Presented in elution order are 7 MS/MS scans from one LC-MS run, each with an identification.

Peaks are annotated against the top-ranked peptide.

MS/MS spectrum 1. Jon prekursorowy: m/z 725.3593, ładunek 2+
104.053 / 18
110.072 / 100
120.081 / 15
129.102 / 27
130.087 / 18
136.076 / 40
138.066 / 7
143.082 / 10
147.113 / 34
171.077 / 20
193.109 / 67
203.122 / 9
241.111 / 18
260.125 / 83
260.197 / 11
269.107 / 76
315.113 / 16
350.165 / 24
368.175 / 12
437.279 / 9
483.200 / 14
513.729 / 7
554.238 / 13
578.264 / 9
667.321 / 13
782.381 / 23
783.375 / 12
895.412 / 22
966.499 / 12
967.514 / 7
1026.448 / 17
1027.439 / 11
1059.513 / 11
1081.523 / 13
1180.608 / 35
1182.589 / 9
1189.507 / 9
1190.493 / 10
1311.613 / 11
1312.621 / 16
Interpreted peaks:
104.053 → imm. M
110.072 → imm. H
129.102 → y1-H2O
130.087 → y1-NH3
136.076 → imm. Y
147.113 → y1
241.111 → a2
260.197 → y2
269.107 → b2
350.165 → b3-H2O
368.175 → b3
483.200 → b4
513.729 → b10²⁺
554.238 → b5
667.321 → b6
782.381 → y7
895.412 → b9
966.499 → y9
1026.448 → b10
1081.523 → y10
1180.608 → y11
1189.507 → b11
Top hit: HMVDAIGGNMYIK via the M+1 peak (firm)
From protein: Fructose-6-phosphate aldolase (ANACAC_02723, B0MGK5); Stretches of unproven order: H1-M2, G7-N9

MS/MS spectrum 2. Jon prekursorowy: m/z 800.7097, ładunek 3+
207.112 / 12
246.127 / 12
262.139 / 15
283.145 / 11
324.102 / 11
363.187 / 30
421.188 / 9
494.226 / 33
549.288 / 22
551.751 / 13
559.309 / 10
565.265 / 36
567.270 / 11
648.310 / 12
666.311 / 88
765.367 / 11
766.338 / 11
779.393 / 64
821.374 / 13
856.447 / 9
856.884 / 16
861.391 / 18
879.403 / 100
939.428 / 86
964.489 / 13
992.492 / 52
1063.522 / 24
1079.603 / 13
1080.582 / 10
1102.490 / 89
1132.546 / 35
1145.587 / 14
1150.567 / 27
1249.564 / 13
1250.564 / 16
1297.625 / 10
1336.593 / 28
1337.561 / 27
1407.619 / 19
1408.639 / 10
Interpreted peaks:
262.139 → y2
324.102 → int YC[Carbamidomethyl]
363.187 → y3
421.188 → int C[Carbamidomethyl]FI
494.226 → y4
549.288 → b4
551.751 → y9²⁺
565.265 → y5
567.270 → b11-NH3²⁺
648.310 → y6-H2O
666.311 → y6
765.367 → b6
779.393 → y7
861.391 → b8-H2O
879.403 → b8
939.428 → y8
964.489 → a9
992.492 → b9
1063.522 → b10
1102.490 → y9
1132.546 → b11-H2O
1150.567 → b11
1249.564 → y10
1250.564 → y10 M+1
1297.625 → b12
1336.593 → y11
1407.619 → y12
Top hit: KC[Carbamidomethyl]FITN[Deamidated]GGIASFYC[Carbamidomethyl]ITAMTDK via the M+1 peak (good)
From protein: Acyl-CoA dehydrogenase, C-terminal domain protein (ANACAC_01346, B0MCQ4); Stretches of unproven order: K1-I4, T5-N6, D20-K21

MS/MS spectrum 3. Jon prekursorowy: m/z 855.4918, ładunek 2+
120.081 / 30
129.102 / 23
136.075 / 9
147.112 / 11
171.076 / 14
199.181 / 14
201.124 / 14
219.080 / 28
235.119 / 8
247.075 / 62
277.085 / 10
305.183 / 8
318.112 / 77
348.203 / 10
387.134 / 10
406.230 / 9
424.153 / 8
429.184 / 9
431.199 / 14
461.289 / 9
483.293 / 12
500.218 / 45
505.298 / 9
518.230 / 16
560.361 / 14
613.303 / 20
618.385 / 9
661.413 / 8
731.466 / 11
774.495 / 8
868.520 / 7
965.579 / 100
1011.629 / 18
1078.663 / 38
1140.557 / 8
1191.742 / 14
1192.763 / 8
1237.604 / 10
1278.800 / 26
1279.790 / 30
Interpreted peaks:
129.102 → y1-H2O
147.112 → y1
201.124 → y2-NH3
219.080 → a2
235.119 → int PH
247.075 → b2
305.183 → y3
318.112 → b3
348.203 → int LPH
406.230 → y4
431.199 → b4
461.289 → int ILPH
483.293 → y9²⁺
500.218 → b5-H2O
505.298 → y5
518.230 → b5
613.303 → b6-H2O
618.385 → y6
731.466 → y7
868.520 → y8
965.579 → y9
1078.663 → y10
1191.742 → y11
Top hit: DMALSILPHLLVTSAK via the M+1 peak (firm)
From protein: Threonine synthase (thrC, B0MBY8); Stretches of unproven order: D1-M2, S14-A15

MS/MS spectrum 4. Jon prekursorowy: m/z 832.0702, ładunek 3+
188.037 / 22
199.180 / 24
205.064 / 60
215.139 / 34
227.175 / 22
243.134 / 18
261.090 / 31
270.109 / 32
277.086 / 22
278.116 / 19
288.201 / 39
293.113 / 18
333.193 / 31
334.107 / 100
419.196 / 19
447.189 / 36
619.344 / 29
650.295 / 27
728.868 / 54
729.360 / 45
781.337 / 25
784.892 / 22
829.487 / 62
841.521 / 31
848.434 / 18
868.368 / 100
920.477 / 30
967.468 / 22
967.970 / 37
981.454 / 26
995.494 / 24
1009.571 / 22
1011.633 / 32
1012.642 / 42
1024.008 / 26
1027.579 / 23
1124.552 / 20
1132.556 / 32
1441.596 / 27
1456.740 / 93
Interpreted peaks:
205.064 → b2
270.109 → b3-CH4SO
333.193 → y2
334.107 → b3
419.196 → a4
447.189 → b4
728.868 → y11²⁺
848.434 → y6
967.468 → y15²⁺
967.970 → y15²⁺ M+1
995.494 → y7
1024.008 → y16²⁺
1132.556 → y8
1456.740 → y11
Top hit: GM[Oxidation]EILANYEPNLHFISEWWK via the M+1 peak (good)
From protein: Glucose-6-phosphate isomerase (pgi, B0MH85); Stretches of unproven order: G1-M2, A6-E9, P10-L12, I15-W18, W19-K20

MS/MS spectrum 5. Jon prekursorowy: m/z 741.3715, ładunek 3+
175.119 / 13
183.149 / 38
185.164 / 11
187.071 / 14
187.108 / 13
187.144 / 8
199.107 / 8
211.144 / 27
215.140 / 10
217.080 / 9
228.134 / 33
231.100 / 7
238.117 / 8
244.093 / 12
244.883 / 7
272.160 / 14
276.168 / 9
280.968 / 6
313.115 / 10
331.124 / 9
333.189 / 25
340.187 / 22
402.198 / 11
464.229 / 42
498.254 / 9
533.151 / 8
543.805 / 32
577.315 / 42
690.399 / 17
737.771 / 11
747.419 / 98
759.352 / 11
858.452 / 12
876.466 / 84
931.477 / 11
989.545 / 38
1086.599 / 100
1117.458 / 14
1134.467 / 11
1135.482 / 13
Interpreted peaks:
175.119 → y1
183.149 → int PL-CO
187.071 → int GE
187.108 → int SV
187.144 → int LT-CO
199.107 → int TP
211.144 → int PL
215.140 → int LT
217.080 → int ES
244.093 → b3
272.160 → int GLT
276.168 → y2
313.115 → b4-H2O
331.124 → b4
333.189 → y3
340.187 → int PLE
464.229 → y4
543.805 → y10²⁺
577.315 → y5
690.399 → y6
747.419 → y7
858.452 → y8-H2O
876.466 → y8
989.545 → y9
1086.599 → y10
Top hit: GGESVDTSMGLTPLEGLIMGTR via the M+1 peak (firm)
From protein: Acetate kinase (ackA, B0M9X0); Stretches of unproven order: G1-E3, V5-T12

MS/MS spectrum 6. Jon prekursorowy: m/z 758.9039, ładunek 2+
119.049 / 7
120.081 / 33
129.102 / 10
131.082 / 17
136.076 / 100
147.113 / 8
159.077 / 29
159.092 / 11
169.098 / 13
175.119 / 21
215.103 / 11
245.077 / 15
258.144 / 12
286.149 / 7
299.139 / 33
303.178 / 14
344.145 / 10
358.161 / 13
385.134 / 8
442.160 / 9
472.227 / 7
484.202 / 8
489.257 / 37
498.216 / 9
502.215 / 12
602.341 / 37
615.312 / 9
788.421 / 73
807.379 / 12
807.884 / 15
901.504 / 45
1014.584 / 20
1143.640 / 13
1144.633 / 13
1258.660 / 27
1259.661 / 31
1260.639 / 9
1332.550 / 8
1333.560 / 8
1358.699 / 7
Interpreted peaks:
131.082 → a2
159.077 → b2
159.092 → imm. W
175.119 → y1
215.103 → int VD
245.077 → int DE
258.144 → b3
286.149 → y2-NH3
303.178 → y2
344.145 → int VDE
358.161 → int DEL
472.227 → y3-NH3
484.202 → b5-H2O
489.257 → y3
502.215 → b5
602.341 → y4
788.421 → y5
901.504 → y6
1014.584 → y7
1143.640 → y8
1144.633 → y8 M+1
1258.660 → y9
1259.661 → y9 M+1
Top hit: SAVDELLWIWQR via the M+1 peak (firm)
From protein: Thymidylate synthase (thyA, B0M929); Stretches of unproven order: S1-A2

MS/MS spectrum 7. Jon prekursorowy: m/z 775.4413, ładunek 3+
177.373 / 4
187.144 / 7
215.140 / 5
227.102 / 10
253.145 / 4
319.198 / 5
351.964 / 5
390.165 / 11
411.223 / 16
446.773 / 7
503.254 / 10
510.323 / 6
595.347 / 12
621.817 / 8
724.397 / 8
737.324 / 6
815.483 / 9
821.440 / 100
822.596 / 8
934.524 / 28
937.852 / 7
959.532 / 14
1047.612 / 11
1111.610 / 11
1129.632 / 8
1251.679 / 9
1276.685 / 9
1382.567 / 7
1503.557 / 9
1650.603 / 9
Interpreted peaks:
187.144 → int IT-CO
215.140 → int IT
227.102 → int PE
319.198 → y3
390.165 → int PEY
411.223 → y7²⁺
503.254 → int IPEY
595.347 → y5
724.397 → y6
815.483 → b8
821.440 → y7
934.524 → y8
959.532 → b10
1047.612 → y9
1111.610 → b12-H2O
1129.632 → b12
1251.679 → y11
1276.685 → b13
Top hit: GIGM[Oxidation]ITLLSGLGFIIPEYLTAK via the M+1 peak (good)
From protein: L-lactate permease (ANACAC_01343, B0MCQ1); Stretches of unproven order: G1-L8, S9-G10, Y18-L19, T20-K22

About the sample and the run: The study's record names Anaerostipes caccae and Pseudoramibacter alactolyticus. Recorded for this sample: material: cells; time: mid-exponential phase. The peptides come from proteins digested with trypsin. The instrument in this experiment was Q Exactive; ions were fragmented by HCD.